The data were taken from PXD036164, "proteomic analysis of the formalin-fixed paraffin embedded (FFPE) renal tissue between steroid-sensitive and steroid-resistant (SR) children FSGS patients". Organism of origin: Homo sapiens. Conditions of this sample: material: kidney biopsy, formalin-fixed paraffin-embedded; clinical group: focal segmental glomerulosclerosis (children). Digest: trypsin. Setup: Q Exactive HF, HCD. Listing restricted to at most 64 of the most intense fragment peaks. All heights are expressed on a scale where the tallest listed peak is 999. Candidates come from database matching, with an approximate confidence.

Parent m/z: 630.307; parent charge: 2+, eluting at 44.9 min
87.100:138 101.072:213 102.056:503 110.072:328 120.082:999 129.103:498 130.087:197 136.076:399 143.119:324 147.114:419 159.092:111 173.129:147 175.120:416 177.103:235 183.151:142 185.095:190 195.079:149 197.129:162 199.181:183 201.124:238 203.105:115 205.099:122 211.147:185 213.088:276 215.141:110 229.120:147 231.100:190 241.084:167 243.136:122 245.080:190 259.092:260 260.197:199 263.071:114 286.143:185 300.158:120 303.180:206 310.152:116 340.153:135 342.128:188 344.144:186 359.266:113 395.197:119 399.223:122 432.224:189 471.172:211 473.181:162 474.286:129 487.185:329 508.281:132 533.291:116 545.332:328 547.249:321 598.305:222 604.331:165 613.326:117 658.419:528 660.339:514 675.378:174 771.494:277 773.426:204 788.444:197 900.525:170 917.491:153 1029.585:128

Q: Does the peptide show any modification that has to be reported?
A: Yes, specifically cyclisation to pyroglutamate on the N-terminus and oxidation on M4.

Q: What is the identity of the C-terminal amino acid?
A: Arginine, written R.

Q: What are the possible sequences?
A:
#1 [Gln->pyro-Glu]-QLDM[Oxidation]ILDEQR (confidence 99%)

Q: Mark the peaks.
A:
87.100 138 ?
101.072 213 immonium Q
102.056 503 immonium E
110.072 328 ?
120.082 999 ?
129.103 498 ?
130.087 197 ?
136.076 399 ?
143.119 324 ?
147.114 419 ?
159.092 111 ?
173.129 147 ?
175.120 416 y1
177.103 235 ?
183.151 142 ?
185.095 190 ?
195.079 149 ?
197.129 162 a2
199.181 183 ?
201.124 238 ?
203.105 115 ?
205.099 122 ?
211.147 185 ?
213.088 276 ?
215.141 110 ?
229.120 147 ?
231.100 190 ?
241.084 167 ?
243.136 122 ?
245.080 190 ?
259.092 260 ?
260.197 199 ?
263.071 114 ?
286.143 185 ?
300.158 120 ?
303.180 206 y2
310.152 116 ?
340.153 135 b3
342.128 188 ?
344.144 186 ?
359.266 113 ?
395.197 119 ?
399.223 122 ?
432.224 189 y3
471.172 211 ?
473.181 162 ?
474.286 129 ?
487.185 329 b4
508.281 132 ?
533.291 116 ?
545.332 328 ?
547.249 321 y4
598.305 222 precursor-CH4SO(2+)
604.331 165 ?
613.326 117 ?
658.419 528 ?
660.339 514 y5
675.378 174 ?
771.494 277 ?
773.426 204 y6
788.444 197 ?
900.525 170 ?
917.491 153 ?
1029.585 128 ?
Probably mixed in: ETEEILADVLK (2+), giving y1 147.114, b2 231.100, y2 260.197, y3 359.266, y5 545.332, y6 658.419, y9 1029.585